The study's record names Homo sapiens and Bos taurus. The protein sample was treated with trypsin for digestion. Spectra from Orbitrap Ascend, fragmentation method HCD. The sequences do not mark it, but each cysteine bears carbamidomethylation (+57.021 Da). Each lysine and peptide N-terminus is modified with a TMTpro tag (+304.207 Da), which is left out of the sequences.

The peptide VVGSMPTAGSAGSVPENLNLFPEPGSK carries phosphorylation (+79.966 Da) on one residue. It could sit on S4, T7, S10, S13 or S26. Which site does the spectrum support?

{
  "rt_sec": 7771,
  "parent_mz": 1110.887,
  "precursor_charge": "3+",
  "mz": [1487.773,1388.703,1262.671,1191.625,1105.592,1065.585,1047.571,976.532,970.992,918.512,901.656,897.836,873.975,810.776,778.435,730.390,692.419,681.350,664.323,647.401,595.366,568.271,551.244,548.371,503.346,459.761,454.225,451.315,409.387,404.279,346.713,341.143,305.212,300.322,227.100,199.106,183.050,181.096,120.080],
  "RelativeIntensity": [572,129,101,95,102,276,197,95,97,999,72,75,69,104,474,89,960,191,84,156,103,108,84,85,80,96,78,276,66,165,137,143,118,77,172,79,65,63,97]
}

VVGSMPTAGSAGS(+79.97)VPENLNLFPEPGSK, modified at S13. b10 at 1191.625 and b11 at 1262.671: consistent with S13, not with S10. For b7 at 976.532, b10 at 1191.625 and b11 at 1262.671, S13 gives a match and placement on T7 gives none. The ion evidence from b4 at 647.401, b5 at 778.435 and b11 at 1262.671 matches a modified S13 and not a modification on S4.

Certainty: confident, 98%
Ions assigned:
451.315	y1 +K
595.366	y3 +GS
692.419	y4 +P
346.713	y4(2+)
918.512	y6 +PE
459.761	y6(2+)
1065.585	y7 +F
404.279	b1 +V
503.346	b2 +V
647.401	b4 +GS
778.435	b5 +M
976.532	b7 +PT
1047.571	b8 +A
1191.625	b10 +GS
1262.671	b11 +A
1388.703	b13-H3PO4
1487.773	b14-H3PO4
181.096	internal PT-H2O
199.106	internal PT
227.100	internal PE
341.143	internal PEN
454.225	internal PENL
568.271	internal PENLN
681.350	internal PENLNL
120.080	Imm-F
305.212	cleaved tag